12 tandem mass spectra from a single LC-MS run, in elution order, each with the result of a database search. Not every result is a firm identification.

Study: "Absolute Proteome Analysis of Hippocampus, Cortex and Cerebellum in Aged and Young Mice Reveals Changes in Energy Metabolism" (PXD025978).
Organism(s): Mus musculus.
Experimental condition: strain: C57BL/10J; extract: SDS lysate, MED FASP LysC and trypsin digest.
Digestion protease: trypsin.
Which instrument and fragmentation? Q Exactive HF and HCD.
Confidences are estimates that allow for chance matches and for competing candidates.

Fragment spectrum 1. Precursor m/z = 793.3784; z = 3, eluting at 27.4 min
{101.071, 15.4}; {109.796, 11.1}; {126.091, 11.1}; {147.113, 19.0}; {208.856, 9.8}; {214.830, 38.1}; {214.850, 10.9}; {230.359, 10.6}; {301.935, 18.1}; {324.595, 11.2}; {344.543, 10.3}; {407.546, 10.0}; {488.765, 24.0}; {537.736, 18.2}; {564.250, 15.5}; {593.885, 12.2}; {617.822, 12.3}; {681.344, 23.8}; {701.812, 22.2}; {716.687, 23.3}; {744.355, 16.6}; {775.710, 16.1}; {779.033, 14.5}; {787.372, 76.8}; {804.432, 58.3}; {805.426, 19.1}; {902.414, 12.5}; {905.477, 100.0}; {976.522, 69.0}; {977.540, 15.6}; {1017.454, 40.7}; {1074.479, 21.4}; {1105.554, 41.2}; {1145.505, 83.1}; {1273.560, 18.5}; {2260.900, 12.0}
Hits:
  TEDRELSADGAQEATGTQRQSK (confidence 0.90)
Theoretical neutral mass: 2377.1106 Da | Matched intensity: 74% | Organism: Mus musculus
Explained peaks:
101.071  Imm-Q
147.113  y1
488.765  y9^2
537.736  b10^2
564.250  b11-H2O^2
681.344  y13^2
701.812  b13^2
716.687  y20^3
744.355  b6
787.372  precursor-H2O^3
804.432  y7
902.414  b8
905.477  y8
976.522  y9
1017.454  b9
1074.479  b10
1105.554  y10
1145.505  b11
1273.560  b12

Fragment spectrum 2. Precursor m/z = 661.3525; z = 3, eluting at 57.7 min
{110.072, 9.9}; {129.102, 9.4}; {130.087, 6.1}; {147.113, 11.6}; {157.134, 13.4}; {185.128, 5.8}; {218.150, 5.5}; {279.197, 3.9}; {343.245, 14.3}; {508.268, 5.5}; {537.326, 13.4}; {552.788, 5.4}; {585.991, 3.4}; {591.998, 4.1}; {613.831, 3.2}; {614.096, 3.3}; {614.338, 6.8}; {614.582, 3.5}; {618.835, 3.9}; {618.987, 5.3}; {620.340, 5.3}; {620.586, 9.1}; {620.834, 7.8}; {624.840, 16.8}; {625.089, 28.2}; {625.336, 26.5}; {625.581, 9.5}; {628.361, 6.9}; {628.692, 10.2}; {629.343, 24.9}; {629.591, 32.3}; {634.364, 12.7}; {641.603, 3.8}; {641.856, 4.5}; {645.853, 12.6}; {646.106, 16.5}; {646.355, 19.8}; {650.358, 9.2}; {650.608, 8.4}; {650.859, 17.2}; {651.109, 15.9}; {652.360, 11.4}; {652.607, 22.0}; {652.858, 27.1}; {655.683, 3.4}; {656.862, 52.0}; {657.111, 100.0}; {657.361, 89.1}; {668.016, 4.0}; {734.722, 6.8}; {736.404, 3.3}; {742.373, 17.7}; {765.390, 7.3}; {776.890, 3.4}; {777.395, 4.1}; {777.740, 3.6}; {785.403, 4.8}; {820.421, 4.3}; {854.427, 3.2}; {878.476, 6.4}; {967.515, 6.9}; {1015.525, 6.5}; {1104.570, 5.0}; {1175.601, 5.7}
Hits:
  MPRNNQLLHLAFREDK (confidence 0.90)
Theoretical neutral mass: 1981.0316 Da | Matched intensity: 10% | Organism: Mus musculus
Explained peaks:
110.072  Imm-H
129.102  y1-H2O
130.087  y1-NH3
147.113  y1
508.268  y8^2
552.788  b9^2
655.683  precursor-NH3^3
765.390  y6
854.427  b7
878.476  y7
967.515  b8
1015.525  y8
1104.570  b9

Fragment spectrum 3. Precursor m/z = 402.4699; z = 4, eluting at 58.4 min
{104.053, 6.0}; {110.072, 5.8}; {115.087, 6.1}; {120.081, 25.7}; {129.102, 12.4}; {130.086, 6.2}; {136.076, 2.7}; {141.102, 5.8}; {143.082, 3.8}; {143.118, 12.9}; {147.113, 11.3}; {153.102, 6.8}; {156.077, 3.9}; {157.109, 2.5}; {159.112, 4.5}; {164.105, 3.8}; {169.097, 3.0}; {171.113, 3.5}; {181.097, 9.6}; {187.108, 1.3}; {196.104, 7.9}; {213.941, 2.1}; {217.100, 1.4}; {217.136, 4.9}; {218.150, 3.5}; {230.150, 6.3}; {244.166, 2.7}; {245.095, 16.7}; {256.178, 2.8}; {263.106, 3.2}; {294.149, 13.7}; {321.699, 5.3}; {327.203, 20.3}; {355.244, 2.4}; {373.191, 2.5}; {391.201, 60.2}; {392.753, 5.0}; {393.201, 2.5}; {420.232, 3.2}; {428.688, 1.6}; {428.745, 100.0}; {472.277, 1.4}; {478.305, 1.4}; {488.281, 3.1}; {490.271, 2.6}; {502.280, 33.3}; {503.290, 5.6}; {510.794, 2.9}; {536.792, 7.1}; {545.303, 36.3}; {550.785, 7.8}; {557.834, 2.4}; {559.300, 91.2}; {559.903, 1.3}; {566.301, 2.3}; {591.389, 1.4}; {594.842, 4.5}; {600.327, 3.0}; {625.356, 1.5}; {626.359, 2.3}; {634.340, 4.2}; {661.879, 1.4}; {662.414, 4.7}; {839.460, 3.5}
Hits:
  RVVMRVDFNVPM(ox)K (confidence 0.99)
Theoretical neutral mass: 1605.8483 Da | Matched intensity: 71% | Organism: Mus musculus
Explained peaks:
104.053  Imm-M
120.081  b2-NH3^2
129.102  y1-H2O
130.086  y1-NH3
147.113  y1
164.105  y3-CH4SO^2
196.104  y3^2
217.100  PM(ox)-CO internal
230.150  y2-CH4SO
245.095  PM(ox) internal
256.178  b2
294.149  y2
321.699  b5^2
327.203  y3-CH4SO
355.244  b3
373.191  y3-H2O
391.201  y3
420.232  b7-NH3^2
428.745  b7^2
490.271  y4
502.280  b8^2
550.785  b9-NH3^2
559.300  b9^2
600.327  b10-NH3^2
625.356  b5-NH3
839.460  b7-NH3

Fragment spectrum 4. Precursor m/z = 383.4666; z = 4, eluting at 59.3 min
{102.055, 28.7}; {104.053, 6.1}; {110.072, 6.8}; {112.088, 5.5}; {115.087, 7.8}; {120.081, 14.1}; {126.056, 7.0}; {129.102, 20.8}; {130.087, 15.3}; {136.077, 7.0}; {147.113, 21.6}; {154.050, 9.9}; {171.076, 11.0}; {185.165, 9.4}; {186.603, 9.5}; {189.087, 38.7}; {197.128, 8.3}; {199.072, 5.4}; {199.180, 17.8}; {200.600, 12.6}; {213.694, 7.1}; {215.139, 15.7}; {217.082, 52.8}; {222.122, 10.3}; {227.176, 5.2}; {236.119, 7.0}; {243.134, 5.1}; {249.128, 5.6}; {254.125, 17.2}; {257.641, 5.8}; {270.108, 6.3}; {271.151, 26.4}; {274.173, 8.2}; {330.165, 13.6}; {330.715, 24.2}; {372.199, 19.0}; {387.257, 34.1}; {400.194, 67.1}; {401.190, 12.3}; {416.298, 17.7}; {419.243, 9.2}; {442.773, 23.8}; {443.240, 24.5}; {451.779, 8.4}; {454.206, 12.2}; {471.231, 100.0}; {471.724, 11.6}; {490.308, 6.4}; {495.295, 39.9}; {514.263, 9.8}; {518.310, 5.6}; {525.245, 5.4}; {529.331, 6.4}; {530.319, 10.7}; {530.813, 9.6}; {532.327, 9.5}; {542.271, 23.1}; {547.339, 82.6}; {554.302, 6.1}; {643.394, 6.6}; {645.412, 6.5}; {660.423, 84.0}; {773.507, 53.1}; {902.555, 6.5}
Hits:
  NREAASELLMRLK (confidence 0.99)
Theoretical neutral mass: 1529.8348 Da | Matched intensity: 82% | Organism: Mus musculus
Explained peaks:
102.055  Imm-E
104.053  Imm-M
112.088  Imm-R-NH3
129.102  y1-H2O
130.087  y1-NH3
147.113  y1
189.087  SE-CO internal
199.072  SE-H2O internal
199.180  LL-CO internal
200.600  b3^2
215.139  EL-CO internal
217.082  SE internal
227.176  LL internal
236.119  b4^2
243.134  EL internal
254.125  b2-NH3
271.151  b2
274.173  y4^2
330.165  SEL internal
330.715  y5^2
372.199  a3
387.257  y6^2
400.194  b3
416.298  y3
442.773  y7-H2O^2
443.240  a4
451.779  y7^2
454.206  b4-NH3
471.231  b4
495.295  y8^2
525.245  b5-NH3
529.331  y4-H2O
530.813  y9^2
542.271  b5
547.339  y4
643.394  y5-NH3
660.423  y5
773.507  y6
902.555  y7

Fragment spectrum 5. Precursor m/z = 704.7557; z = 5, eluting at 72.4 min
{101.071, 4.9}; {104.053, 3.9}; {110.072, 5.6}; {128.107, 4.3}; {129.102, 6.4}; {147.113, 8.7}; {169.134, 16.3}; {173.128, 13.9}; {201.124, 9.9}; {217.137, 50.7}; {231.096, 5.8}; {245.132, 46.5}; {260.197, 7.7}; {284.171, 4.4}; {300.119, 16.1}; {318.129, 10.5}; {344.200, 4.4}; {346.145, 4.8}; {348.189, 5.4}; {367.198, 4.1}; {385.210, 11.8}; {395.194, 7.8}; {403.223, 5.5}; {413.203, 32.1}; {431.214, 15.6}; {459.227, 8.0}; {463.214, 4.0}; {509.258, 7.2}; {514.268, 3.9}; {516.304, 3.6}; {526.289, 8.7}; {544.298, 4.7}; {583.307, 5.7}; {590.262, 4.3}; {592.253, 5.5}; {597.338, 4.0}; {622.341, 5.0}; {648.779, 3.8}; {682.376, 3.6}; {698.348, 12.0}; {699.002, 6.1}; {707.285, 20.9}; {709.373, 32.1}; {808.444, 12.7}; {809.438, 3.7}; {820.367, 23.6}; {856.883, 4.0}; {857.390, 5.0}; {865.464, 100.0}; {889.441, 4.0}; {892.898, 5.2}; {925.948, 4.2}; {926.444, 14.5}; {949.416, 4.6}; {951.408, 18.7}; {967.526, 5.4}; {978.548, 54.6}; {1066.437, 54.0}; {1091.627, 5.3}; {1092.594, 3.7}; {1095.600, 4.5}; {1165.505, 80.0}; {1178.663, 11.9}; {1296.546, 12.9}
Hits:
  VTWDGHSGSMARTQQAAQANITLQEQIEAIHK (confidence 0.90)
Theoretical neutral mass: 3518.7325 Da | Matched intensity: 9% | Organism: Mus musculus
Explained peaks:
101.071  Imm-Q
104.053  Imm-M
110.072  Imm-H
129.102  y1-H2O
147.113  y1
173.128  a2
201.124  b2
284.171  y2
597.338  y5
857.390  b16^2
892.898  b17^2
967.526  y8
1095.600  y9
Probable second peptide in the scan: ETSIIGVSLSSSTK, charge 2, m/z 704.88; its peaks: b2 231.096, b3 318.129, b4 431.214, y5 509.258, b5 544.298, y6 622.341, y7 709.373, y8 808.444, y9 865.464, y10 978.548, y11 1091.627, y12 1178.663

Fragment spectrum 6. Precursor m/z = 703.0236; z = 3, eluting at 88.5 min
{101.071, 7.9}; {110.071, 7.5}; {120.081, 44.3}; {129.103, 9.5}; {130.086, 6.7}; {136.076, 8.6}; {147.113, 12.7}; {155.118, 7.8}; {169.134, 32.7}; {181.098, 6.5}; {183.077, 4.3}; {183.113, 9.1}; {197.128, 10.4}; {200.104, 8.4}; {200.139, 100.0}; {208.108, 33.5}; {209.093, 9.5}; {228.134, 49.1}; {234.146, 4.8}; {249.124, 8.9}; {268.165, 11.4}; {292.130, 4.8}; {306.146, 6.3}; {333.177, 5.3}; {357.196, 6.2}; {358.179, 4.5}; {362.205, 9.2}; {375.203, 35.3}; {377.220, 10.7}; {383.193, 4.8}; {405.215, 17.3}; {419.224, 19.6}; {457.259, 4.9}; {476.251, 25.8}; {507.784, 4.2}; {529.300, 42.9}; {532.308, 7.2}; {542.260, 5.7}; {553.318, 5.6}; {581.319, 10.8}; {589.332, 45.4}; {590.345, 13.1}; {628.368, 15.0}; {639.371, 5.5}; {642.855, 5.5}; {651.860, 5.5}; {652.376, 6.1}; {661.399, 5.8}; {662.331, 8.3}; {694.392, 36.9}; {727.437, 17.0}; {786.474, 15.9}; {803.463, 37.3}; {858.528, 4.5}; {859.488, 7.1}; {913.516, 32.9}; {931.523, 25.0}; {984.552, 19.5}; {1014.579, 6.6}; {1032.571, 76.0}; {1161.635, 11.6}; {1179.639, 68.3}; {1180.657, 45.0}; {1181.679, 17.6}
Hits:
  AQDAGVYQCLASNPVGTVVSK (confidence 0.90)
Theoretical neutral mass: 2106.0416 Da | Matched intensity: 8% | Organism: Mus musculus
Explained peaks:
101.071  Imm-Q
129.103  y1-H2O
130.086  y1-NH3
136.076  Imm-Y
147.113  y1
183.077  b2-NH3
200.104  b2
234.146  y2
542.260  b6
590.345  y6
786.474  y8
Probable second peptide in the scan: NLFTQTLGLGSQK, charge 2, m/z 703.89; its peaks: b2 228.134, y3 362.205, b3 375.203, y4 419.224, b4 476.251, y5 532.308, y6 589.332, y8 803.463, y9 931.523, y10 1032.571, y11 1179.639

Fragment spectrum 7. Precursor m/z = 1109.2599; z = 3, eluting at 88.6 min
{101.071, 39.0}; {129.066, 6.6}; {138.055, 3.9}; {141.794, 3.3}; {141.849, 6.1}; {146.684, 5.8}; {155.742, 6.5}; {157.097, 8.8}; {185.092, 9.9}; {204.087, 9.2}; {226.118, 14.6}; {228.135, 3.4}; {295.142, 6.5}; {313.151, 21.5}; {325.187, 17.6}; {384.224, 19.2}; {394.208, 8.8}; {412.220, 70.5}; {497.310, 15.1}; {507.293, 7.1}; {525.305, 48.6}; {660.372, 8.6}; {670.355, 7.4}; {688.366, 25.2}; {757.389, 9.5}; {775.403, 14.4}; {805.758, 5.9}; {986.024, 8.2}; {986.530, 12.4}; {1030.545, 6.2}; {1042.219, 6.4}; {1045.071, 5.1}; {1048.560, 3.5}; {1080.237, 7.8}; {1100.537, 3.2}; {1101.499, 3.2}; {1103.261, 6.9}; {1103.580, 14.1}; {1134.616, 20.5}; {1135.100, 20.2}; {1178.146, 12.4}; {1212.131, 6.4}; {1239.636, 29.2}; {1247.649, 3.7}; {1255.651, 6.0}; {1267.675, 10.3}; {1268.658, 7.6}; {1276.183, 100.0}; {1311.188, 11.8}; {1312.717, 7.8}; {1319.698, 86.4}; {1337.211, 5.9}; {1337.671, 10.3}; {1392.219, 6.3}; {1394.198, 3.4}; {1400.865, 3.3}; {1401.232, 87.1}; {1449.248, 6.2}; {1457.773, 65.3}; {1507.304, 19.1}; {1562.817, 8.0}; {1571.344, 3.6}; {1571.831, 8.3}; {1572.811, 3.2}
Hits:
  SPQVLYSPVSPLSPHRLLDTSFASSERLNK (confidence 0.90)
Theoretical neutral mass: 3324.7466 Da | Matched intensity: 84% | Organism: Mus musculus
Explained peaks:
101.071  Imm-Q
157.097  a2
185.092  b2
226.118  PQ internal
228.135  QV internal
295.142  b3-H2O
313.151  b3
325.187  PQV internal
384.224  a4
394.208  b4-H2O
412.220  b4
497.310  a5
507.293  b5-H2O
525.305  b5
660.372  a6
670.355  b6-H2O
688.366  b6
757.389  b7-H2O
775.403  b7
986.024  y17^2
986.530  y17^2 iso1
1103.261  precursor-H2O^3
1103.580  precursor-NH3^3
1134.616  y20^2
1239.636  y11
1267.675  y23-NH3^2
1276.183  y23^2
1311.188  y24-NH3^2
1319.698  y24^2
1392.219  y25-H2O^2
1401.232  y25^2
1449.248  y26-NH3^2
1457.773  y26^2
1507.304  y27^2
1562.817  y14-H2O
1571.344  y28^2
1571.831  b15-H2O
1572.811  b15-NH3

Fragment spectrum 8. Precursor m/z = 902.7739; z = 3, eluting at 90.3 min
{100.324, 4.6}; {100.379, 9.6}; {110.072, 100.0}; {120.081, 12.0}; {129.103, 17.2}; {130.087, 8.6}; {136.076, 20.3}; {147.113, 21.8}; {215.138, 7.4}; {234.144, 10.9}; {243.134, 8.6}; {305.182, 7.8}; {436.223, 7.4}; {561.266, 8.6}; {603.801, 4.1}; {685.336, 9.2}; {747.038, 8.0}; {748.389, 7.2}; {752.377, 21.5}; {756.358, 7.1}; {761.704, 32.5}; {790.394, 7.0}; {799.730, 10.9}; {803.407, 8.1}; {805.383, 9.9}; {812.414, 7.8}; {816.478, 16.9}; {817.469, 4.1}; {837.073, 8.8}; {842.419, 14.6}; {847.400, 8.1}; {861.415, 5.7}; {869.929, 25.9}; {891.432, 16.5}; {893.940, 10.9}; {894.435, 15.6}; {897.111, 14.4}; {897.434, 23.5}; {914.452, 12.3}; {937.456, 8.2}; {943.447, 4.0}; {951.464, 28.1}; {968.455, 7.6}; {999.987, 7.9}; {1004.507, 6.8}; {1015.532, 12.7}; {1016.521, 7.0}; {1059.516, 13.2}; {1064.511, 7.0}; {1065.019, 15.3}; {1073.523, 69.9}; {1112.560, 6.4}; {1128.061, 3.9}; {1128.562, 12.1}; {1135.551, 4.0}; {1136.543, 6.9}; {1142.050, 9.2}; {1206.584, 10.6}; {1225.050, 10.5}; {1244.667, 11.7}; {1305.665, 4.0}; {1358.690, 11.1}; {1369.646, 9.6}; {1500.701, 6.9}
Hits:
  NLRLATFPTTENHQDYPFHIEY (confidence 0.90)
Theoretical neutral mass: 2705.2874 Da | Matched intensity: 48%
Explained peaks:
110.072  Imm-H
120.081  Imm-F
136.076  Imm-Y
215.138  IE-CO internal
243.134  IE internal
561.266  y4
748.389  b13^2
803.407  b14-H2O^2
805.383  y6
812.414  b14^2
816.478  b7
861.415  b15-NH3^2
869.929  b15^2
951.464  b16^2
968.455  y7
999.987  b17^2
1064.511  b18-H2O^2
1065.019  b18-NH3^2
1073.523  b18^2
1142.050  b19^2
1244.667  b11
1358.690  b12

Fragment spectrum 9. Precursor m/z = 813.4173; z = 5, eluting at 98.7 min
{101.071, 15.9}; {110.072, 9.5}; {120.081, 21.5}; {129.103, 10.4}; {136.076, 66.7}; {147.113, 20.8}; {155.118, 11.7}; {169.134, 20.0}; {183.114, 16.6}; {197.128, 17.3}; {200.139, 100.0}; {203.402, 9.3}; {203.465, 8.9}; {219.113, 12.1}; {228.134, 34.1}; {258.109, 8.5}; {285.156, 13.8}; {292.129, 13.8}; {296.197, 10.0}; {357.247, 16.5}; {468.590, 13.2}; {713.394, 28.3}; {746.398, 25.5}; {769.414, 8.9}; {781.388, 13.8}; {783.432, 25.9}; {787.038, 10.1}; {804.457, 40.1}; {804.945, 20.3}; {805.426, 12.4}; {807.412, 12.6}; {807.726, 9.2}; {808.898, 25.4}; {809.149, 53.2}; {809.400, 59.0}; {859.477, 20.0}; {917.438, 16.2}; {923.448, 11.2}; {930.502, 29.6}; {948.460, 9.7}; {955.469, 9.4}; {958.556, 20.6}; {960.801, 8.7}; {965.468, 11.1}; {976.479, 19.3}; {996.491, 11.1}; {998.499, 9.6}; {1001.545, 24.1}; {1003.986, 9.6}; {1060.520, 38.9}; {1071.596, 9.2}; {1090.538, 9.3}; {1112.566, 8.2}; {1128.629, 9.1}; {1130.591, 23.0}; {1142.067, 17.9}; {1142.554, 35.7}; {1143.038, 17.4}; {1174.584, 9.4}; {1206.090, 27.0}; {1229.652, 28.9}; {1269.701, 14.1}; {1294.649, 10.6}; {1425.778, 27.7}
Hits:
  NLGAYIIDSDHLGHRAYAPGGPAYQPVVEAFGTDILHK (confidence 0.60)
Explained peaks:
101.071  Imm-Q
110.072  Imm-H
120.081  Imm-F
129.103  y1-H2O
136.076  Imm-Y
147.113  y1
200.139  a2
228.134  b2
285.156  b3
292.129  GAY internal
296.197  PVV internal
713.394  y13^2
783.432  y7
930.502  y8
1001.545  y9
1112.566  y10-H2O
1130.591  y10
1229.652  y11
1294.649  b12-H2O
1425.778  y13

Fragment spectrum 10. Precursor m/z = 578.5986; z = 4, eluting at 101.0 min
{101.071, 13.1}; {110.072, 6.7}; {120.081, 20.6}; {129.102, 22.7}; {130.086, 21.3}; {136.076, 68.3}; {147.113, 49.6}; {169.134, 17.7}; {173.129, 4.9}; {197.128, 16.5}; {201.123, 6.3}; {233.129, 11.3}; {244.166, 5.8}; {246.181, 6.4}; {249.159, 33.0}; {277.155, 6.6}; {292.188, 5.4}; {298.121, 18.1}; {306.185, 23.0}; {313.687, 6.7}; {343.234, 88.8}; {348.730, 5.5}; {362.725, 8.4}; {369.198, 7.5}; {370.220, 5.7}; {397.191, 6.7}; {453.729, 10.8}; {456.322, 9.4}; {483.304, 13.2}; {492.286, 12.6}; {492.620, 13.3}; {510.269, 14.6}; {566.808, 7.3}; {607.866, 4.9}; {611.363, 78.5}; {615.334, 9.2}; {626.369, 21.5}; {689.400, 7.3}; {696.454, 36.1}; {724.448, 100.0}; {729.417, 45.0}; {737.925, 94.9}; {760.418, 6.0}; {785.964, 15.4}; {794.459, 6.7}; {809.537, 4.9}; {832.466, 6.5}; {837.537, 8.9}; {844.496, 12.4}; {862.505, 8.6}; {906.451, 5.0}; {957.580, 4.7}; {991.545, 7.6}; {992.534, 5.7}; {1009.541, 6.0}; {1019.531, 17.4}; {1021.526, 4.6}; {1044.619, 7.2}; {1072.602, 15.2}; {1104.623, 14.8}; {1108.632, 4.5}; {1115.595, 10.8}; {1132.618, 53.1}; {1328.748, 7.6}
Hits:
  NRVLQIIPYEFNRVIIPVK (confidence 0.99)
Theoretical neutral mass: 2310.3576 Da | Matched intensity: 67% | Organism: Mus musculus
Explained peaks:
101.071  Imm-Q
120.081  Imm-F
129.102  y1-H2O
130.086  y1-NH3
136.076  Imm-Y
147.113  y1
169.134  PV-CO internal
197.128  PV internal
246.181  y2
306.185  b5^2
343.234  y3
362.725  b6^2
370.220  b3
456.322  y4
483.304  b4
492.286  y12^3
492.620  y12^3 iso1
607.866  y10^2
611.363  b5
689.400  y11^2
696.454  a6
724.448  b6
729.417  y12-NH3^2
737.925  y12^2
794.459  y13^2
809.537  a7
837.537  b7

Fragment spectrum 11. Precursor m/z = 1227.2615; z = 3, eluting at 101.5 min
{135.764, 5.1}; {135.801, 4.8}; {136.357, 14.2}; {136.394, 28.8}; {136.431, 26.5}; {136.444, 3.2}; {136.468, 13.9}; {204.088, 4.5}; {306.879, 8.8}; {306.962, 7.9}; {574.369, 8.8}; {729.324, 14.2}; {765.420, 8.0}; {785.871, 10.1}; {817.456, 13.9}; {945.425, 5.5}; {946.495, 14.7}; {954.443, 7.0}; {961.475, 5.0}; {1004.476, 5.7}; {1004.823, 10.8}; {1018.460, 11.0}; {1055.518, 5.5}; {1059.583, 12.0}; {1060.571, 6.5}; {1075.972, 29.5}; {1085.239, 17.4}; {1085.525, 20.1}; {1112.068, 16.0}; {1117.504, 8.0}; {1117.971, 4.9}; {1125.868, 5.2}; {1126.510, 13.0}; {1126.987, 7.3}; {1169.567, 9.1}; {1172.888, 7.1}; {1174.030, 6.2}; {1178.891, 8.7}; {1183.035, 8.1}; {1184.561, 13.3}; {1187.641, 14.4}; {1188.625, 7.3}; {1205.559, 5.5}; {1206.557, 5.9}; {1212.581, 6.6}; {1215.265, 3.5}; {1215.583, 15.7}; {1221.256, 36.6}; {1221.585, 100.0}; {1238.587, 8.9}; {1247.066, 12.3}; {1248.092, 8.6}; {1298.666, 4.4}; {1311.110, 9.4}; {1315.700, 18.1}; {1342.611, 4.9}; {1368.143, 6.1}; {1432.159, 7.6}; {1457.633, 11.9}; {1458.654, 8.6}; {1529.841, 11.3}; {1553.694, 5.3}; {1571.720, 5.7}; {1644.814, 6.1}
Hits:
  (pyro)-QLSDIEERHNHDLSSYQDTIQQLENELRGTK (confidence 0.90)
Theoretical neutral mass: 3678.7510 Da | Matched intensity: 60% | Organism: Mus musculus
Explained peaks:
574.369  y5
729.324  b12^2
765.420  y13^2
785.871  b13^2
817.456  y7
945.425  b16-H2O^2
946.495  y8
954.443  b8
1018.460  b17^2
1055.518  y18^2
1059.583  y9
1075.972  b18^2
1112.068  y19^2
1117.504  b19-H2O^2
1117.971  b19-NH3^2
1126.510  b19^2
1169.567  y20^2
1174.030  b20-H2O^2
1183.035  b20^2
1187.641  y10
1205.559  b10
1206.557  b10 iso1
1221.256  precursor-H2O^3
1221.585  precursor-NH3^3
1247.066  b21^2
1298.666  y11-NH3
1311.110  b22^2
1315.700  y11
1342.611  b11
1432.159  b24^2
1457.633  b12
1529.841  y13
1553.694  b26^2

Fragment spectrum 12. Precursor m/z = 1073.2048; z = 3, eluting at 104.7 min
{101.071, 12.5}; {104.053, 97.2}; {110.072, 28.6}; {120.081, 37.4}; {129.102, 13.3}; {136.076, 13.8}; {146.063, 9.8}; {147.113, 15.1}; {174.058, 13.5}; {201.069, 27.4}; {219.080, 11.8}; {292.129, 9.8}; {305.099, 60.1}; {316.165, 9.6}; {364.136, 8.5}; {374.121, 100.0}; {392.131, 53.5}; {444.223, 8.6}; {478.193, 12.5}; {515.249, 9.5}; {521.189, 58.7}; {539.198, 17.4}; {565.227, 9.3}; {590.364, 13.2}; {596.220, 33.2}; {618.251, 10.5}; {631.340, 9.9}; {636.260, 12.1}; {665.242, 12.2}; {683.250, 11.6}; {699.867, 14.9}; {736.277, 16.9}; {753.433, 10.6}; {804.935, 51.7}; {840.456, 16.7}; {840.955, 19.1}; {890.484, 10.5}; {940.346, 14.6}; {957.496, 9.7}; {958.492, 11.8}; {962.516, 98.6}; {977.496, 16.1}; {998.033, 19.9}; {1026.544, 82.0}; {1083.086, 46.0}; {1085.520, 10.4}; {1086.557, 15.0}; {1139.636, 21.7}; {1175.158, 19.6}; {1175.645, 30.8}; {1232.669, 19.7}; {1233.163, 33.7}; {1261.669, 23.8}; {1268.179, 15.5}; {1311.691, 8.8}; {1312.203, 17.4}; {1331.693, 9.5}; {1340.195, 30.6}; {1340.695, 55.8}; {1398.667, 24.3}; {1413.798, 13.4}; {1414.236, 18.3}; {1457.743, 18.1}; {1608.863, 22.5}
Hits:
  (ac)-MMSFGSADALLGAPFAPLHGGGSLHYSLSRK (confidence 0.99)
Theoretical neutral mass: 3216.5849 Da | Matched intensity: 85% | Organism: Mus musculus
Explained peaks:
104.053  Imm-M
110.072  Imm-H
120.081  Imm-F
129.102  y1-H2O
136.076  Imm-Y
146.063  a1
147.113  y1
174.058  b1
201.069  MS-H2O internal
219.080  MS internal
292.129  SFG internal
305.099  b2
316.165  APF internal
364.136  a3
374.121  b3-H2O
392.131  b3
521.189  b4-H2O
539.198  b4
590.364  y5
596.220  b5
631.340  y12^2
665.242  b6-H2O
683.250  b6
699.867  y13^2
736.277  b7-H2O
753.433  y6
804.935  y15^2
840.456  y16^2
840.955  y16^2 iso1
890.484  y7
940.346  b9
962.516  y18^2
998.033  y19^2
1026.544  y20^2
1083.086  y21^2
1139.636  y22^2
1175.158  y23^2
1232.669  y24^2
1233.163  y24^2 iso1
1261.669  y12
1268.179  y25^2
1311.691  y26^2
1312.203  y26^2 iso1
1331.693  y27-NH3^2
1340.195  y27^2
1340.695  y27^2 iso1
1608.863  y15